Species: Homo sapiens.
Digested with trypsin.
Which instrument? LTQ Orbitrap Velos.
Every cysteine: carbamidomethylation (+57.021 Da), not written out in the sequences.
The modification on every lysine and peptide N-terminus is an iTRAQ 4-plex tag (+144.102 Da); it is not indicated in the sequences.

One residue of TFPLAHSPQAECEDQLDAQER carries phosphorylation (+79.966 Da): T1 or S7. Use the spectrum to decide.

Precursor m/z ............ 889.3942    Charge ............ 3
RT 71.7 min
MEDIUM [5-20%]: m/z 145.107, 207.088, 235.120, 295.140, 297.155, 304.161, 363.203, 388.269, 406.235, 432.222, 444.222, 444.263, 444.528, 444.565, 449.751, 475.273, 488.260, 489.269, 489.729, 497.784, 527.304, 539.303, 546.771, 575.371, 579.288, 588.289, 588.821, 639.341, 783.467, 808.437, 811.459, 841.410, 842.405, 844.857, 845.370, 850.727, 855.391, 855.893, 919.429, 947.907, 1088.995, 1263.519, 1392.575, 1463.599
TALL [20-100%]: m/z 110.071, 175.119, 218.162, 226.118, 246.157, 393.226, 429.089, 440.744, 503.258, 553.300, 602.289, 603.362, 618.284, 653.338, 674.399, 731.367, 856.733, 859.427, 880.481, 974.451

Site: S7. Peptide: TFPLAHS[Phospho]PQAECEDQLDAQER. The fragment evidence, b2 at 393.226, b4 at 603.362 and b5 at 674.399, agrees with S7 but not with T1.

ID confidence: 99%
Annotated peaks: y1 at 175.119, y2 at 304.161, y3 at 432.222, y4 at 503.258, y5 at 618.284, y6 at 731.367, y7 at 859.427, y8 at 974.451, y10 at 1263.519, y11 at 1392.575, y12 at 1463.599, y14^2 at 844.857, b1 at 246.157, b2 at 393.226, b4 at 603.362, b5 at 674.399, b6 at 811.459, b6^2 at 406.235, b7^2 at 489.729, b9^2 at 602.289, y7-18 at 841.410, y7-17 at 842.405, y16-98^2 at 947.907, b7-98 at 880.481, b7-98^2 at 440.744, b8-98^2 at 489.269, b9-98^2 at 553.300, b10-98^2 at 588.821, b11-98^2 at 653.338, b14-98^2 at 855.391, b15-98^2 at 919.429, a1 at 218.162, a4 at 575.371, a6 at 783.467, p-98^3 at 856.733, int. PQ at 226.118, int. PQA at 297.155, imm. H at 110.071, tag ion at 145.107, y14^2 iso1 at 845.370, b14-98^2 iso1 at 855.893